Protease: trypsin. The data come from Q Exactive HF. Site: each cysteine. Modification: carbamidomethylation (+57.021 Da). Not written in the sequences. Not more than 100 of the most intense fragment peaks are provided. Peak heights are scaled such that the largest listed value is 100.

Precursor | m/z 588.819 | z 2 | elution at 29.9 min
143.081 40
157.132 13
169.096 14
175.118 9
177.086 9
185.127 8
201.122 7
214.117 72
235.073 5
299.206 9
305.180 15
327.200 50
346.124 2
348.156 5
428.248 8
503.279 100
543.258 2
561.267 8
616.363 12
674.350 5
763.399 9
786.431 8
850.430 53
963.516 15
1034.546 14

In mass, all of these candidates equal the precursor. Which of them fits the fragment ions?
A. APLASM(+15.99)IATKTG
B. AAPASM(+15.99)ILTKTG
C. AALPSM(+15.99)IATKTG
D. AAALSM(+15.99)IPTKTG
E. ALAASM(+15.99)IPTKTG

D
Matches (b and y ions) = 3 for A, 4 for B, 4 for C, 13 for D and 10 for E.

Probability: 99%
Fragment assignments:
mz,ion
177.09,y2+
305.18,y3+
503.28,y5+
616.36,y6+
763.40,y7+
850.43,y8+
963.52,y9+
1034.55,y10+
143.08,b2+
214.12,b3+
327.20,b4+
561.27,b6+
674.35,b7+
786.43,y8-CH4SO+
543.26,b6-H2O+
299.21,a4+
157.13,int AL-CO
185.13,int AL
201.12,int LS
235.07,int SM(+15.99)
348.16,int LSM(+15.99)
428.25,int PTKT